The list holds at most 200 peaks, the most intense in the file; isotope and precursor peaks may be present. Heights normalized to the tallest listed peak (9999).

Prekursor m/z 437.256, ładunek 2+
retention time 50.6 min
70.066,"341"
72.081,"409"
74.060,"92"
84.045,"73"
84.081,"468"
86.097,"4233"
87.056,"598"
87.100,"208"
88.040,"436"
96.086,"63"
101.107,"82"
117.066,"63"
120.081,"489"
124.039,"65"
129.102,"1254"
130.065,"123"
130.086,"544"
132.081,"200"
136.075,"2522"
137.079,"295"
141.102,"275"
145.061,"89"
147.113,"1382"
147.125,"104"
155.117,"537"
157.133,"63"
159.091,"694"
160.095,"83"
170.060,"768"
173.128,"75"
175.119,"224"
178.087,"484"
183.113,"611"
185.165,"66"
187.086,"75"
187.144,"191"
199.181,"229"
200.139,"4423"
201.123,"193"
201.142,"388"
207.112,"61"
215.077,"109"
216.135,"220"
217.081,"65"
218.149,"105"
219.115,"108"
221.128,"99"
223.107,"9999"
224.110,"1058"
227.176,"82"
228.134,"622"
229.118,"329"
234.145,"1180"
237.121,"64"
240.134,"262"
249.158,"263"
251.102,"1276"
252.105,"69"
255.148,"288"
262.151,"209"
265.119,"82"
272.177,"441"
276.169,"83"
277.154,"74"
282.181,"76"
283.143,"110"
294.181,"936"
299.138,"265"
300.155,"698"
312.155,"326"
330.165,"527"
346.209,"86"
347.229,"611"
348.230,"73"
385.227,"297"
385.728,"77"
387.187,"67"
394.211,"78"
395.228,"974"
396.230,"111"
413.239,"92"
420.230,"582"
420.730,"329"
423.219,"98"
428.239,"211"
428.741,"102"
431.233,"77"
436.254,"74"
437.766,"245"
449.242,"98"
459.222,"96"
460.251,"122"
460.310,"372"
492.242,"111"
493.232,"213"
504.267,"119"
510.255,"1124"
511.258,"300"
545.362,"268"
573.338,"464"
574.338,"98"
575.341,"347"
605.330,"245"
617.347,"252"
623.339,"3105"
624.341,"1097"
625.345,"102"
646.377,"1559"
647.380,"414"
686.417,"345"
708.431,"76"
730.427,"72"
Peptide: NIADIISK
Probability correct: 0.99
PTMs: none
Chemical formula: C38H68N10O13
Intensity explained: 44%
Measured neutral mass: 872.497 Da
Order taken from the database: N1-I2
Peak annotations:
200.139 a2
86.097 imm. L/I
623.339 b6-NH3
646.377 y6
147.113 y1
129.102 y1-H2O
234.145 y2
510.255 b5-NH3
624.341 b6-NH3 M+1
300.155 int IAD
228.134 b2
347.229 y3
87.056 a1
130.086 y1-NH3
84.081 imm. K-NH3
88.040 imm. D
647.380 y6 M+1
201.142 a2 M+1
460.310 y4
575.341 y5
511.258 b5-NH3 M+1
216.135 y2-H2O
87.100 imm. L/I M+1
625.345 b6-NH3 M+2
413.239 int IADI
101.107 imm. K
348.230 y3 M+1
Probably co-isolated: WLLNAGAK, 2+, precursor 436.75. Ions: y2 218.149, y4 346.209, y5 460.251, y6 573.338, y7 686.417

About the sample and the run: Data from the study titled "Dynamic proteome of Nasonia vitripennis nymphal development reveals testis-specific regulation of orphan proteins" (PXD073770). The sample was sourced from Nasonia vitripennis. The peptides come from proteins digested with trypsin. The measurements were made on Q Exactive HF.